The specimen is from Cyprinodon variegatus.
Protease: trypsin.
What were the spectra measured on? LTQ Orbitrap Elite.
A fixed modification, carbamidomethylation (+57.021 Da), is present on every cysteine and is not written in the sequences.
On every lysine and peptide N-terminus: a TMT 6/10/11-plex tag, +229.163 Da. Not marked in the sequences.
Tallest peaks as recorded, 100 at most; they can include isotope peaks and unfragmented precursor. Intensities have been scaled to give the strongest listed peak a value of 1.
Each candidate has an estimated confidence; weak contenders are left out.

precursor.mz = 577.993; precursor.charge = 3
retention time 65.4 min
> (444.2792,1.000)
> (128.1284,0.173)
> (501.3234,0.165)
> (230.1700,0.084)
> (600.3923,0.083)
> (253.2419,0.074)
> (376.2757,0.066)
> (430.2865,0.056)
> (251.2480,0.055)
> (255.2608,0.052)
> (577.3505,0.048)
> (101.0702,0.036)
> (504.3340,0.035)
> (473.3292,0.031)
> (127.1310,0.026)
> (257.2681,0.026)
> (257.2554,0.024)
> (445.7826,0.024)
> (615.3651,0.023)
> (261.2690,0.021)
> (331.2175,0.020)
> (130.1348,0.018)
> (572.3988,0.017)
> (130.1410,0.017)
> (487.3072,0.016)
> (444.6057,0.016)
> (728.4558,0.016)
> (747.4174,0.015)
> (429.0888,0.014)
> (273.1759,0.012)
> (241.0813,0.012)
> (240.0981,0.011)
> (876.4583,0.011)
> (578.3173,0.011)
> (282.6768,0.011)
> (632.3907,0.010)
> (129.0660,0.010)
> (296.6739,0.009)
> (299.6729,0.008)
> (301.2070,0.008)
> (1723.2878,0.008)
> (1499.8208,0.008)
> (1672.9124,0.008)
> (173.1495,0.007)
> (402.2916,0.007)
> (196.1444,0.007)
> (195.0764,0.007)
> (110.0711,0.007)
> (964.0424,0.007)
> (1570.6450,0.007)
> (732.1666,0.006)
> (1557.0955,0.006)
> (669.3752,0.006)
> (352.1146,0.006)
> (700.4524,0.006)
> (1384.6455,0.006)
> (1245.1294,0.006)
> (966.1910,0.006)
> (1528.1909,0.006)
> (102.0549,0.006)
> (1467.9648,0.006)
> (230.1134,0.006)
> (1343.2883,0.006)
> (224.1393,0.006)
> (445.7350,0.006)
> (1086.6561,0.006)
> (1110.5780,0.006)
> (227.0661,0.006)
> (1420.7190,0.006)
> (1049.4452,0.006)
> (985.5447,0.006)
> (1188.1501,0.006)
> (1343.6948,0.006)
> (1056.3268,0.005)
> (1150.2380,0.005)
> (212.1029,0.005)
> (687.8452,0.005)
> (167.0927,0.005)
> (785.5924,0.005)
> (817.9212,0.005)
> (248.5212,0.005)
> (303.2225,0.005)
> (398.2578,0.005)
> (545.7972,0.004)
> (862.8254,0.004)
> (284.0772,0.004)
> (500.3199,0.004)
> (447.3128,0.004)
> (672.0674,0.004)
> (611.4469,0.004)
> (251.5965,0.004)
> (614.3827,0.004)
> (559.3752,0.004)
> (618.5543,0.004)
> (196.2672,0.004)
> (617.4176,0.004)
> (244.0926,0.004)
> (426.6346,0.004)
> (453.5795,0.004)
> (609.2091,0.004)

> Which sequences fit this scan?
TVAVQQEDQQK [0.99]

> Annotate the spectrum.
y1 = 376.2757, y2 = 504.3340, y3 = 632.3907, y4 = 747.4174, y5 = 876.4583, b1 = 331.2175, b2 = 430.2865, b3 = 501.3234, b4 = 600.3923, b5 = 728.4558, b7 = 985.5447, y2-NH3 = 487.3072, y3-H2O = 614.3827, y3-NH3 = 615.3651, a1 = 303.2225, a2 = 402.2916, a3 = 473.3292, a4 = 572.3988, a5 = 700.4524, immonium Q = 101.0702, immonium E = 102.0549, cleaved tag = 230.1700, reporter ion = 127.1310, reporter ion = 128.1284, reporter ion = 130.1348, reporter ion = 130.1410

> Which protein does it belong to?
Solute carrier family 13 member 5a (A0A3Q2E0U1), residues 183 to 193.

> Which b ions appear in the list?
b1, b2, b3, b4, b5 and b7.

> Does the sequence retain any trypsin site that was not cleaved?
None.

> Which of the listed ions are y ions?
y1, y2, y3, y4 and y5.